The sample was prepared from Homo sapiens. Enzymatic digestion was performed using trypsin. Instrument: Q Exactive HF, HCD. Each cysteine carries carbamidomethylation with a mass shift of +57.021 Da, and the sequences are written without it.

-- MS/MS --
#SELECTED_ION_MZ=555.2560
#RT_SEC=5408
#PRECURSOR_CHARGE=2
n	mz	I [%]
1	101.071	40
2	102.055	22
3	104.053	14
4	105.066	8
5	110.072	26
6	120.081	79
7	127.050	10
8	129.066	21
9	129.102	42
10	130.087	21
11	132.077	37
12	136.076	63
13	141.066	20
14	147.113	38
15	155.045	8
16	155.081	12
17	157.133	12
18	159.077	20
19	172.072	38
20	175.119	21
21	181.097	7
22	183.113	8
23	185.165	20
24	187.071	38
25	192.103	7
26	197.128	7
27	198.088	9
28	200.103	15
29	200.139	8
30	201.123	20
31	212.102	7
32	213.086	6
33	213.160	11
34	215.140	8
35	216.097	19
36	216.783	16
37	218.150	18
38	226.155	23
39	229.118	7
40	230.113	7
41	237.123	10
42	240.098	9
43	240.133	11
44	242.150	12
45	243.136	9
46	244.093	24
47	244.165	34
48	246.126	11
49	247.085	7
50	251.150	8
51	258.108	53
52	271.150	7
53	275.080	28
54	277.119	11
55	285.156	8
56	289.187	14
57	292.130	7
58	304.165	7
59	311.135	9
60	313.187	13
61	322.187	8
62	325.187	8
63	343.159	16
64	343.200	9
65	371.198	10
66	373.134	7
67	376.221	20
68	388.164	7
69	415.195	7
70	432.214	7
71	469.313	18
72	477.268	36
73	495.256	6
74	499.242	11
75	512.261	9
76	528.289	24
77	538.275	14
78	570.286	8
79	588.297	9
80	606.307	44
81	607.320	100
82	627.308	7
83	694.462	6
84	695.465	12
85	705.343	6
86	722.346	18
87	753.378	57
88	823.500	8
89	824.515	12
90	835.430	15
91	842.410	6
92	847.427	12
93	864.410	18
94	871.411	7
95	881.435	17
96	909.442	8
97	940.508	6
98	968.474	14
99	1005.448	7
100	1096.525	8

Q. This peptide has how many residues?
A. The peptide has 9 residues.

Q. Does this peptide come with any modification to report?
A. No, none to report.

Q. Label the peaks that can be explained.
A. 175.119: y1 +R; 607.320: y5; 304.165: y5^2; 722.346: y6 +D; 835.430: y7 +L; 275.080: b2 +NC; 388.164: b3 +L; 247.085: a2; 120.081: F immonium

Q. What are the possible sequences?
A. NCLDPFTSR
Reliability: 0.99
Probably co-isolated: ADALQAGASQFETSAAK, charge 3, m/z 555.94; its peaks: 147.113: y1; 187.071: b2; 218.150: y2; 258.108: b3; 289.187: y3; 376.221: y4; 477.268: y5; 570.286: b6; 606.307: y6; 627.308: b7; 753.378: y7; 881.435: y8; 1096.525: y11